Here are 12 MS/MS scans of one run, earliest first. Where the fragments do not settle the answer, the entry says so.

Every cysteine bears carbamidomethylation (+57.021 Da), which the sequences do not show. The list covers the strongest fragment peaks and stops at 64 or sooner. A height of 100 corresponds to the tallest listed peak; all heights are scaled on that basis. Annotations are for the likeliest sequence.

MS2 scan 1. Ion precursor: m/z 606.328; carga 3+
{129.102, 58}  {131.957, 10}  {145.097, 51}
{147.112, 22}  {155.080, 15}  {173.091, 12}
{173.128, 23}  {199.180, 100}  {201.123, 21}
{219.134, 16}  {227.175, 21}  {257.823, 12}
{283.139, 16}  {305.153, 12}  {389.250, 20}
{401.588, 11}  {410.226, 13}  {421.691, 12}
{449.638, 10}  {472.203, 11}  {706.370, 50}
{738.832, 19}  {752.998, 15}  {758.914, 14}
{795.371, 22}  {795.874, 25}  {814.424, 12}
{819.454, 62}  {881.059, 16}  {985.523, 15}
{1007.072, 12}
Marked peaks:
mz,ion
147.112,y1
389.250,y3
706.370,y6
819.454,y7
410.226,y7^2
758.914,y13^2
173.091,b2
129.102,y1-18
814.424,y14-17^2
155.080,b2-18
283.139,b3-18
145.097,a2
472.203,int. LEND
Shortlist: {"ATQLENDLILTTN(deam)NKK": 0.85, "ATQLENDLILTTNN(deam)KK": 0.05}
The peaks do not settle the modification site.
Residues whose order the peaks leave open: A1-T2, L4-I9, T11-N13, N14-K15

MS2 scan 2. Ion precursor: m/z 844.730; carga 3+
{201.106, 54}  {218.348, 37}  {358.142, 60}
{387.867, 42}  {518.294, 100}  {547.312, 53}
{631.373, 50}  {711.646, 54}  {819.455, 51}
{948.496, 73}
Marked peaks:
mz,ion
518.294,y5
631.373,y6
819.455,y8
948.496,y9
358.142,int. PME
Shortlist: {"TNPN(deam)GQDVVDSPMEVESTLSANVK": 0.45, "TN(deam)PNGQDVVDSPMEVESTLSANVK": 0.15}

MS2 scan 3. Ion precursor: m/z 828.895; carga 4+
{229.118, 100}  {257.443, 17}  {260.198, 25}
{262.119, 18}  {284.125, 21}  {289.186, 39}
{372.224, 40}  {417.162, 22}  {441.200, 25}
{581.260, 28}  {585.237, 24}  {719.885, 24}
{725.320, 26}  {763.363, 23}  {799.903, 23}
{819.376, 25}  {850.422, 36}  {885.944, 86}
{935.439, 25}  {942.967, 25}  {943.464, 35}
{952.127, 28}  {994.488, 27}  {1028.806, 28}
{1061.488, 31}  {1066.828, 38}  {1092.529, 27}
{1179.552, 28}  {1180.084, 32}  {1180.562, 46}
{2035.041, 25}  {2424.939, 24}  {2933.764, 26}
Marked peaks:
mz,ion
289.186,y3
719.885,y13^2
799.903,y14^2
850.422,y15^2
885.944,y16^2
942.967,y17^2
1066.828,y29^3
229.118,b2
441.200,b4-18
581.260,b11-18^2
417.162,int. DTEA
943.464,y17^2 iso1
Shortlist: {"IDTEAANHTPEFTNATCTEQAHQQTLIAAK selected as M+1": 0.80, "IDTEAANHTPEFTN(deam)ATCTEQAHQQTLIAAK": 0.05}
The extra dalton could be deamidation or an isotope peak.

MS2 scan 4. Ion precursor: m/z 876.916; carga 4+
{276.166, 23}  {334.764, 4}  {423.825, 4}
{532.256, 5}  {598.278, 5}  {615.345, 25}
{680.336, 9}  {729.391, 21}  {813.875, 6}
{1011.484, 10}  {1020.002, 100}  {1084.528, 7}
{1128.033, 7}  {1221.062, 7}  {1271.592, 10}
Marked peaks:
mz,ion
276.166,y2
615.345,y5
729.391,y6
1020.002,y17^2
680.336,y17^3
1084.528,y18^2
1128.033,y19^2
1221.062,y21^2
1271.592,y22^2
532.256,b10^2
1011.484,y17-17^2
Shortlist: {"SMKVDNSSLTGESEPQVRLPECTNDNPIETR selected as M+1": 0.90}
Residues whose order the peaks leave open: S1-L9, G11-E12, P15-D25, P27-E29, T30-R31

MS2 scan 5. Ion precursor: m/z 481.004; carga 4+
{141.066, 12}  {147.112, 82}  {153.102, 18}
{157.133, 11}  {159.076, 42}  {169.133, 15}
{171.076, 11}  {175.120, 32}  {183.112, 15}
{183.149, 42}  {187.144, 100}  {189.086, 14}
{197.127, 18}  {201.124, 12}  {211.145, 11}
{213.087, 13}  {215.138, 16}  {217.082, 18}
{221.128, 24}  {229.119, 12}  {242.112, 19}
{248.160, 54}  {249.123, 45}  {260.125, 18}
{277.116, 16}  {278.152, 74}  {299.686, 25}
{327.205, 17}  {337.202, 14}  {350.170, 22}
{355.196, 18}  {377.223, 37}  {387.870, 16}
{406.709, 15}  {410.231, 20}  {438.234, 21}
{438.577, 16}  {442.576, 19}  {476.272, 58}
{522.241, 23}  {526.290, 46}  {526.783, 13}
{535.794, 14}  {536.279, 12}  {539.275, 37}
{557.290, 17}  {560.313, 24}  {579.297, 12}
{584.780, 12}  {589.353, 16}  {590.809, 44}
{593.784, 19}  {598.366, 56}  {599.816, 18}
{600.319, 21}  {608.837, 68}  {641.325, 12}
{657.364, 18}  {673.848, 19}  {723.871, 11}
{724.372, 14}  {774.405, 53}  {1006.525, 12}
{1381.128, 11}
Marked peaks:
mz,ion
147.112,y1
278.152,y2
377.223,y3
599.816,y10^2
723.871,y12^2
774.405,y13^2
159.076,b2
260.125,b3
526.290,y9-18^2
526.783,y9-17^2
590.809,y10-18^2
141.066,b2-18
242.112,b3-18
355.196,b4-18
557.290,b6-18
350.170,int. TTF
600.319,y10^2 iso1
724.372,y12^2 iso1
Shortlist: {"TGTITTFEEAHNLKVMK selected as M+1": 0.99}
Residues whose order the peaks leave open: T1-G2, T6-F7, E8-K14

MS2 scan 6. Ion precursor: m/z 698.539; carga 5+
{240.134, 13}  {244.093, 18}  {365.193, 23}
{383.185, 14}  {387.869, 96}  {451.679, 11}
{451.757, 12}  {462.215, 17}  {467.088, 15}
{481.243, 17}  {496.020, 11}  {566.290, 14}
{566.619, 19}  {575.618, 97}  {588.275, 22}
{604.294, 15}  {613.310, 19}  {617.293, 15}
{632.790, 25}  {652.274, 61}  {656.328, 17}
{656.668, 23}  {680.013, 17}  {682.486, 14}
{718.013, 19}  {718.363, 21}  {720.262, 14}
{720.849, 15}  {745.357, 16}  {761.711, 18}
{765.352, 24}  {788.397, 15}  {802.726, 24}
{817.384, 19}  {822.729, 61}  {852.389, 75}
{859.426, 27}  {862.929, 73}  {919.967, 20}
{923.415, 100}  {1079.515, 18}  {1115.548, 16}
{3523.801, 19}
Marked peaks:
mz,ion
652.274,y5
765.352,y6
383.185,y6^2
852.389,y7
923.415,y8
462.215,y8^2
1079.515,y10
604.294,y11^2
365.193,b4
720.849,b14^2
862.929,b17^2
575.618,b17^3
613.310,b18^3
656.328,b19^3
680.013,b20^3
718.013,b21^3
822.729,b24^3
588.275,y5-64
859.426,y8-64
244.093,int. NE
656.668,b19^3 iso1
Shortlist: {"VHGAPGDEIRHVGDLGNIEANEQGVASINM(ox)TDR selected as M+1": 0.90}
Residues whose order the peaks leave open: V1-A4, P5-D14, L15-N17, N29-R33

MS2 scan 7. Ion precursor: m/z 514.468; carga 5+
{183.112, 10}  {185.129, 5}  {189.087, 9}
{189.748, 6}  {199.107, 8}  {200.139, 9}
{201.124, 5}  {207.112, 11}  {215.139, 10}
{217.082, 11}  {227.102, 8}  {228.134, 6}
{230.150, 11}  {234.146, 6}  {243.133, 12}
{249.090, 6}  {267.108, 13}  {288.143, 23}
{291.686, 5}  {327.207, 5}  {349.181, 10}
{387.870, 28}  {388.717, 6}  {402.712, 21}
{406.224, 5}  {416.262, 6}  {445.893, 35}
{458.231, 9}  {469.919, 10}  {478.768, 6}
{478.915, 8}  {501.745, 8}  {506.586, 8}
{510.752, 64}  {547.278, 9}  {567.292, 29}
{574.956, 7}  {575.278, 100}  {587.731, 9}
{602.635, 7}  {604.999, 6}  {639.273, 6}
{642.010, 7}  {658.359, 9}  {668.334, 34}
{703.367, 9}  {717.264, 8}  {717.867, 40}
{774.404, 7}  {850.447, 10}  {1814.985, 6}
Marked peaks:
mz,ion
349.181,y3
575.278,y5
288.143,y5^2
703.367,y6
402.712,y7^2
510.752,y9^2
567.292,y10^2
267.108,b2
639.273,b6
668.334,b12^2
445.893,b12^3
717.867,b13^2
478.915,b13^3
774.404,b14^2
458.231,y8-18^2
501.745,y9-18^2
183.112,int. IS-18
189.087,int. ES-28
199.107,int. PE-28
201.124,int. IS
217.082,int. ES
227.102,int. PE
230.150,int. TK
Shortlist: {"HESEGVKRPISDVLSETKPESSR selected as M+1": 0.90}
Residues whose order the peaks leave open: H1-E2, S3-V6, K7-D12, S15-E16, P19-E20, S21-R23

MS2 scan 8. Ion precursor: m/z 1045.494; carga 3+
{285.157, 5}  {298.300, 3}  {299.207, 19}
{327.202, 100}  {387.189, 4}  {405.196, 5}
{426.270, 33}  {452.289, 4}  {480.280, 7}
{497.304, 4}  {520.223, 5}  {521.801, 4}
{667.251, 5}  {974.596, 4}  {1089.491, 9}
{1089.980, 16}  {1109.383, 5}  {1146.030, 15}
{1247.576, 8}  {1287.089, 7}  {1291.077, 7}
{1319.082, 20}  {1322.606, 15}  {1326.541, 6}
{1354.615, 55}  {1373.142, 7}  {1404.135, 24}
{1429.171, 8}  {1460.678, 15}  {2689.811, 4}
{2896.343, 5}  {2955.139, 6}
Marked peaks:
mz,ion
405.196,y3
520.223,y4
1089.491,y19^2
1146.030,y20^2
1319.082,y24^2
1404.135,y26^2
1460.678,y27^2
327.202,b3
426.270,b4
497.304,b5
387.189,y3-18
1287.089,y24-64^2
480.280,b5-17
299.207,a3
Shortlist: {"NVLVAGSSDIGEPIRDLAAECGLEM(ox)DEEK selected as M+1": 0.90}
Residues whose order the peaks leave open: N1-V2, G6-D9, G11-M25, E27-K29

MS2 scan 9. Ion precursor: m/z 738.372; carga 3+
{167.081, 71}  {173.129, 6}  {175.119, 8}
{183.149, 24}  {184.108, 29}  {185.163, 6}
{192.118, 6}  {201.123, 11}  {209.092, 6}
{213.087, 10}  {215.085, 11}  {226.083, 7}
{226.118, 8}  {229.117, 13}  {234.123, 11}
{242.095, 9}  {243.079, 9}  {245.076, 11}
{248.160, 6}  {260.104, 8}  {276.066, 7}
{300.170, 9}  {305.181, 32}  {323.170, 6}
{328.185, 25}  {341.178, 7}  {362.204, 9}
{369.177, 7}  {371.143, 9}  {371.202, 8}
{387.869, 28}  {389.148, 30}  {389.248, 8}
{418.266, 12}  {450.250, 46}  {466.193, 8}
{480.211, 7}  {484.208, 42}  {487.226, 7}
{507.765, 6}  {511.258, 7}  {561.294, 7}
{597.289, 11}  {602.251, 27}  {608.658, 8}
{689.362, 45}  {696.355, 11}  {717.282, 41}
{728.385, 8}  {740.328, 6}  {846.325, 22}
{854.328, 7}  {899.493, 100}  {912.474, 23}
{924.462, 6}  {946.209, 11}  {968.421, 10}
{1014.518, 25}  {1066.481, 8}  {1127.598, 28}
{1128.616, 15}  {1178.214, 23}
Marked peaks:
mz,ion
389.248,y3
561.294,y5
689.362,y7
899.493,y9
450.250,y9^2
1014.518,y10
507.765,y10^2
1127.598,y11
260.104,b2
389.148,b3
242.095,b2-18
243.079,b2-17
371.143,b3-18
854.328,b8-18
968.421,b9-17
1066.481,b10-18
328.185,int. VDL
369.177,int. PDGV
597.289,int. PDGVDL
Shortlist: {"QMEPDGVDLVLDPLGAGDNKK selected as M+2": 0.90}
Residues whose order the peaks leave open: Q1-M2, P4-V10, P13-L14, G15-A16, G17-D18, N19-K21

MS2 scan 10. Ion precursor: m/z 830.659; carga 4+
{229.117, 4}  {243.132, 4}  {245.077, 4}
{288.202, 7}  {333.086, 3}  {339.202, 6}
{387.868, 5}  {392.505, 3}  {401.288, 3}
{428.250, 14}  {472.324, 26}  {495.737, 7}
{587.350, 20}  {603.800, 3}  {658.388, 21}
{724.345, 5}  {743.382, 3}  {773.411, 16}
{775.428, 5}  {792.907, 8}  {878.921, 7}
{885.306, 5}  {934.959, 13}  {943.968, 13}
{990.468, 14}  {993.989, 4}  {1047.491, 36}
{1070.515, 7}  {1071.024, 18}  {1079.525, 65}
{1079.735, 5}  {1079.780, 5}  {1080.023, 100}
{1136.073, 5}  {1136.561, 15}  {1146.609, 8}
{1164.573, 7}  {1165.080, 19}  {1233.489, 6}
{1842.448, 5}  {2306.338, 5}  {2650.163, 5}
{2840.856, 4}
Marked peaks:
mz,ion
288.202,y2
401.288,y3
472.324,y4
587.350,y5
658.388,y6
773.411,y7
990.468,y9
495.737,y9^2
243.132,b2
724.345,b12^2
943.968,b16^2
1079.525,b19^2
1136.073,b20^2
1164.573,b21^2
878.921,b15-17^2
934.959,b16-18^2
1070.515,b19-18^2
1071.024,b19-17^2
229.117,int. DI
245.077,int. ED
333.086,int. CGD
1080.023,b19^2 iso1
1165.080,b21^2 iso1
Shortlist: {"ELESDGLFRREDQPTIVGDIGCGDADAIIR selected as M+2": 0.90}
Residues whose order the peaks leave open: E1-L2, E3-D12, Q13-I16, V17-D19, C22-G23, I29-R30

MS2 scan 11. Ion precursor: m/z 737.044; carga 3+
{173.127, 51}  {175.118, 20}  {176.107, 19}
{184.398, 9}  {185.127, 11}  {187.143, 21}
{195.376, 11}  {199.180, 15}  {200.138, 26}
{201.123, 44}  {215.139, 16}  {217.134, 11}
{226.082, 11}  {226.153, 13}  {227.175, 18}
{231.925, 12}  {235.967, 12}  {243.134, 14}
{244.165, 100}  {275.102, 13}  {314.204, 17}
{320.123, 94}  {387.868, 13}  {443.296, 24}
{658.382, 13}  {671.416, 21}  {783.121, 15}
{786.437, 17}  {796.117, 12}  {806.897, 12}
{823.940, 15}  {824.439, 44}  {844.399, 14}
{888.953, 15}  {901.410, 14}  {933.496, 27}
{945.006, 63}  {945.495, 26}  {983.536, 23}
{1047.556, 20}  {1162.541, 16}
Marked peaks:
mz,ion
244.165,y2
443.296,y4
671.416,y6
786.437,y7
933.496,y8
823.940,y14^2
945.006,y16^2
320.123,b3
1162.541,b10
226.153,y2-18
824.439,y14^2 iso1
Shortlist: {"DGFLENQTKELFDEVAKPK selected as M+1": 0.85}
Residues whose order the peaks leave open: D1-F3, L4-E5, N6-E10, E14-V15, A16-K17, P18-K19

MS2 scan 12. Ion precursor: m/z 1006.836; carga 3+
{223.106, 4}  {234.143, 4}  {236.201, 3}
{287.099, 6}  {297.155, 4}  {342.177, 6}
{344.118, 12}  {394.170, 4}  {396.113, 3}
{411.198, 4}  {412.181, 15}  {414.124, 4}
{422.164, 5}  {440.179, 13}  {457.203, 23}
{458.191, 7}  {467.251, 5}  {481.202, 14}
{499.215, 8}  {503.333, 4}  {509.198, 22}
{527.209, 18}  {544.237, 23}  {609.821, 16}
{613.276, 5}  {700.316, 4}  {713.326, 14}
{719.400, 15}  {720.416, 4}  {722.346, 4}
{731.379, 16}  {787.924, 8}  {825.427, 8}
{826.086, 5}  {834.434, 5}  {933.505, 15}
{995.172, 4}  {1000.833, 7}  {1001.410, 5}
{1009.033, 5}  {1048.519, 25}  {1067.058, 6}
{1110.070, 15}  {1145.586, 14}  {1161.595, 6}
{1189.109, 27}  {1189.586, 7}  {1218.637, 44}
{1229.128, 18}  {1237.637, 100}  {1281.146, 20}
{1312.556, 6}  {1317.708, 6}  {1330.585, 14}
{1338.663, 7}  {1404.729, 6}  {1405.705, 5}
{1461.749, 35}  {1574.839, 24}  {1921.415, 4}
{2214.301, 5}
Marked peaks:
mz,ion
234.143,y2
503.333,y4
719.400,y6
834.434,y7
933.505,y8
467.251,y8^2
1048.519,y9
1161.595,y10
1218.637,y11
609.821,y11^2
1317.708,y12
1404.729,y13
1461.749,y14
731.379,y14^2
1574.839,y15
787.924,y15^2
1009.033,y19^2
1110.070,y21^2
1145.586,y22^2
1189.109,y23^2
1237.637,y24^2
1281.146,y25^2
1338.663,y26^2
342.177,b4
457.203,b5
544.237,b6
1001.410,b11
1330.585,b14
1229.128,y24-17^2
440.179,b5-17
527.209,b6-17
1312.556,b14-18
1000.833,p-17^3
287.099,int. GND
344.118,int. GGND
Shortlist: {"LGGNDSPSASDIESILGSVGIDVDSERLSK selected as M+1": 0.99}
Residues whose order the peaks leave open: L1-N4, S10-D11, I12-S14, S25-E26, R27-L28, S29-K30

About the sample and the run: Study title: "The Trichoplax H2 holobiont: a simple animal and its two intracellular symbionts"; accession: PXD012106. The sample was taken from Trichoplax sp. H2. The sample: material: whole animals. Proteins were digested with trypsin. Recorded with HCD fragmentation (instrument: Q Exactive).